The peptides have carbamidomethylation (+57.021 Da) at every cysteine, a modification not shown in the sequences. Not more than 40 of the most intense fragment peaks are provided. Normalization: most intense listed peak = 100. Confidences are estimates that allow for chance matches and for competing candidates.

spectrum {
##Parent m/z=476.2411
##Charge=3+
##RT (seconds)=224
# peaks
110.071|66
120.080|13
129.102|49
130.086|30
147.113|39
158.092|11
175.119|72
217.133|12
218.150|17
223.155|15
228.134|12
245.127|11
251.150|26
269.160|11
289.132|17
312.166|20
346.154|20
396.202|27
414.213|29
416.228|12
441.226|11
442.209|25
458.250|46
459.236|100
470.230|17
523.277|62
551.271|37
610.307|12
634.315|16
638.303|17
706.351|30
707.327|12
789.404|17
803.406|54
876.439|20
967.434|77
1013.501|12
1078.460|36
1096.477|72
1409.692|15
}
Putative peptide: HLYHSSQNELAK (prob. 99%)
PTMs: none; Mass error: +1.0 ppm; Share of listed intensity explained: 56%; Cleavages seen: 8 of 11; Observed mass: 1425.701 Da; Order not fixed by the main ion series: H1-L2, S6-N8
Fragment assignments: 110.071 = H immonium, 129.102 = y1-H2O, 130.086 = y1-NH3, 147.113 = y1, 218.150 = y2, 223.155 = a2, 251.150 = b2, 396.202 = b3-H2O, 414.213 = b3, 523.277 = a4, 551.271 = b4, 610.307 = a5, 638.303 = b5, 707.327 = b6-H2O, 789.404 = y7, 876.439 = y8, 967.434 = b8, 1013.501 = y9, 1078.460 = b9-H2O, 1096.477 = b9

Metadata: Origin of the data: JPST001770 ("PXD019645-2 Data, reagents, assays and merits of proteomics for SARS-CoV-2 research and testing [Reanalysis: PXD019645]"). enzyme=trypsin. Mass spectrometer used: Orbitrap Fusion Lumos.